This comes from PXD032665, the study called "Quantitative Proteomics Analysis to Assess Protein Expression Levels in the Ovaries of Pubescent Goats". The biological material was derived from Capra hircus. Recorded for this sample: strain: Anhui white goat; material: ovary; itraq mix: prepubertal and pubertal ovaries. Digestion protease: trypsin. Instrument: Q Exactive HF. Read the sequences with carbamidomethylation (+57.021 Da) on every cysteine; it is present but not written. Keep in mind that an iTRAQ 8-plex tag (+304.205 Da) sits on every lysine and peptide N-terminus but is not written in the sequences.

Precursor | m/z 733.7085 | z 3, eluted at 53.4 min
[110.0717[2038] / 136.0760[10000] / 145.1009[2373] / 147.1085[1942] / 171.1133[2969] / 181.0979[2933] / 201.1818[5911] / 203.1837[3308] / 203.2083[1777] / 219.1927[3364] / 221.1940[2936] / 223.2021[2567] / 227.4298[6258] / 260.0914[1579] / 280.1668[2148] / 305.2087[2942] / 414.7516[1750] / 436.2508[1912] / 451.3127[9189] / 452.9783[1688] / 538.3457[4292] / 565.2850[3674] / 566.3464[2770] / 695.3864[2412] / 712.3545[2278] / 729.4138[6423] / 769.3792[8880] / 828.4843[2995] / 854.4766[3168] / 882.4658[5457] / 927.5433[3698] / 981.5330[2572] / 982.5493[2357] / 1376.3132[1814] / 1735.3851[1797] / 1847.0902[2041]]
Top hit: MEFGIVYSCLEDK (confidence 99%)
PTMs: only the fixed ones | Molecular formula: C84[13C]14H155N21[15N]2O29S2 | Precursor error: -8.0 ppm | Intensity explained: 41% | Cleavages seen: 9 of 12 | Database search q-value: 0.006 | Neutral mass: 2198.104 Da
Marked peaks: 136.0760: immonium Y; 305.2087: cleaved tag; 436.2508: b1; 451.3127: y1; 565.2850: b2; 566.3464: y2; 695.3864: y3; 712.3545: b3; 769.3792: b4; 882.4658: b5; 981.5330: b6